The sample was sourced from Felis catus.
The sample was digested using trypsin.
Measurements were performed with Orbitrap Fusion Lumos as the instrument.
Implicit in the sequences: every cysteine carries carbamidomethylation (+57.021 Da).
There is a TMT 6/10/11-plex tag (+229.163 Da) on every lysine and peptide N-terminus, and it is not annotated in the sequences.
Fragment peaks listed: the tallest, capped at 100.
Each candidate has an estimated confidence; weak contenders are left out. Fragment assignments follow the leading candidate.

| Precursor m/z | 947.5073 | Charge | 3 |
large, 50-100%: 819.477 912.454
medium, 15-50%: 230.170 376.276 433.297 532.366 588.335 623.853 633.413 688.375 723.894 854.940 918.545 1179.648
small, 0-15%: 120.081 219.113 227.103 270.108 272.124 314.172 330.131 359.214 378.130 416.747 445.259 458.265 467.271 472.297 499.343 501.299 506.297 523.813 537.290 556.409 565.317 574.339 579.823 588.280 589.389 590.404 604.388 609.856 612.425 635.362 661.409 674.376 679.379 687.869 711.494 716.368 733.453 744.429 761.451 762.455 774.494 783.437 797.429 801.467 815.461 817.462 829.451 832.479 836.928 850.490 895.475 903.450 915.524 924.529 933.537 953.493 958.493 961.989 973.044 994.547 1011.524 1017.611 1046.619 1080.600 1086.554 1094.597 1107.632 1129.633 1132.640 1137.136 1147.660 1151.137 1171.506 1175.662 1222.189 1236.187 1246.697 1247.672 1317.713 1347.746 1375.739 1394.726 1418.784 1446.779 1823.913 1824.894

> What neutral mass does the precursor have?
First m/z − 1.00728, then × 3: 2839.500 Da.

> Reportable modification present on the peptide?
No, none.

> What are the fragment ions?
{"376.276": "y1 +K", "433.297": "y2 +G", "532.366": "y3 +V", "633.413": "y4 +T", "762.455": "y5 +E", "819.477": "y6 +G", "918.545": "y7 +V", "1017.611": "y8 +V", "1132.640": "y9 +D", "1247.672": "y10 +D", "1394.726": "y11 +F", "501.299": "b2 +RD", "761.451": "b4 +FI", "416.747": "b5++ +A", "933.537": "b6 +T", "467.271": "b6++", "1046.619": "b7 +L", "523.813": "b7++", "1175.662": "b8 +E", "588.335": "b8++", "1246.697": "b9 +A", "623.853": "b9++", "1375.739": "b10 +E", "688.375": "b10++", "1446.779": "b11 +A", "723.894": "b11++", "797.429": "b12++ +F", "854.940": "b13++ +D", "1823.913": "b14 +D", "912.454": "b14++", "961.989": "b15++ +V", "1011.524": "b16++ +V", "801.467": "y6-H2O", "744.429": "b4-NH3", "815.461": "b5-NH3", "915.524": "b6-H2O", "458.265": "b6-H2O++", "579.823": "b8-NH3++", "903.450": "b14-H2O++", "733.453": "a4", "1147.660": "a8", "1347.746": "a10", "1418.784": "a11", "219.113": "AF internal", "272.124": "AEA internal", "314.172": "LEA internal", "330.131": "EAE internal", "378.130": "FDD internal", "120.081": "immonium F", "230.170": "whole tag"}

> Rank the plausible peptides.
RDFIATLEAEAFDDVVGETVGK
P(correct): 0.99

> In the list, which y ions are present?
y1, y2, y3, y4, y5, y6, y7, y8, y9, y10 and y11.

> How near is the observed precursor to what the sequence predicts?
A theoretical m/z of 947.5076 puts the error at -0.3 ppm.

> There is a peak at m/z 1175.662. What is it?
m/z: 1175.662 | Ion: b8 | Description: the first 8 residues (RDFIATLE), charge 1+

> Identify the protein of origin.
Microtubule-associated protein (MAP4, A0ABI8AQJ9), residues 23 to 44.